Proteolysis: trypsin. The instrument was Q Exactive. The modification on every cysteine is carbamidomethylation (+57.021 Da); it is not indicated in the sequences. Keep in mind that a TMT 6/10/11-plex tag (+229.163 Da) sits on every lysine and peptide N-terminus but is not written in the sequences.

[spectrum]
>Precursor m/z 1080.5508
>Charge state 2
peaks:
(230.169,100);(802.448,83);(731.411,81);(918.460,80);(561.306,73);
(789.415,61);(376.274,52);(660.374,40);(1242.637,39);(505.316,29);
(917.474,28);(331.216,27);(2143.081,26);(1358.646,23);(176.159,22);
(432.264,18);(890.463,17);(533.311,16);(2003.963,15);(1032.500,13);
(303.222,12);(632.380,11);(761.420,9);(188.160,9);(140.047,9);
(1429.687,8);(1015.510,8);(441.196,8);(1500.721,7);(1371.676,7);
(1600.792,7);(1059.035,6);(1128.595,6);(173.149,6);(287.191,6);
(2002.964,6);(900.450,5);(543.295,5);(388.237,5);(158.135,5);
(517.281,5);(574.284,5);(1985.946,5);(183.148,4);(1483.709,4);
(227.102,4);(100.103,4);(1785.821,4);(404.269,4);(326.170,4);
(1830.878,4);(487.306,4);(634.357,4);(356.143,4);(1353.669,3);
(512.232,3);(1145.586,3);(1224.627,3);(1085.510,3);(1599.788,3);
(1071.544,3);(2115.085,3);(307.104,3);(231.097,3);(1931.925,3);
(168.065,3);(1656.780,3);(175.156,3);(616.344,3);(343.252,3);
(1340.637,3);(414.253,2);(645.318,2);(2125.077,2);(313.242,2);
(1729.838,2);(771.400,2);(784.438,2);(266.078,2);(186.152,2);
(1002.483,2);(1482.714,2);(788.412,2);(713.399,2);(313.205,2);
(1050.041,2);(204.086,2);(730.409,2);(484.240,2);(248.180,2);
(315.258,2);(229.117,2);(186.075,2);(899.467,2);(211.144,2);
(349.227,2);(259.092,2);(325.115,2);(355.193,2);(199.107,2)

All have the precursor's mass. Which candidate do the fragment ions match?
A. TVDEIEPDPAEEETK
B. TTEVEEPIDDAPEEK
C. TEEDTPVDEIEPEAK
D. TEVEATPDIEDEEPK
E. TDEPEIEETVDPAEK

B = TTEVEEPIDDAPEEK. Compare the matched b and y ions: 3 for A, 22 for B, 4 for C, 4 for D and 3 for E.

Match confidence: 99%
Peak labels:
ion	m/z
int(PI-CO)	183.148
int(EP-CO)	199.107
int(PI)	211.144
int(EP)	227.102
int(EV)	229.117
tag ion	230.169
int(TE)	231.097
int(EE)	259.092
a1	303.222
int(PID)	326.170
b1	331.216
int(EEP)	356.143
y1	376.274
a2	404.269
b2-H2O	414.253
b2	432.264
int(PIDD)	441.196
y2-H2O	487.306
y2	505.316
int(PIDDA)	512.232
a3	533.311
b3-H2O	543.295
b3	561.306
y3-H2O	616.344
a4	632.380
y3	634.357
b4	660.374
y4-H2O	713.399
y4	731.411
a5	761.420
b5-H2O	771.400
y5-H2O	784.438
b5	789.415
y5	802.448
a6	890.463
y6-H2O	899.467
b6-H2O	900.450
y6	917.474
b6	918.460
b7	1015.510
y7	1032.500
p-H2O^2+	1071.544
b8	1128.595
y8	1145.586
y9-H2O	1224.627
y9	1242.637
b10-H2O	1340.637
y10-H2O	1353.669
b10	1358.646
y10	1371.676
b11	1429.687
y11-H2O	1482.714
y11	1500.721
y12	1599.788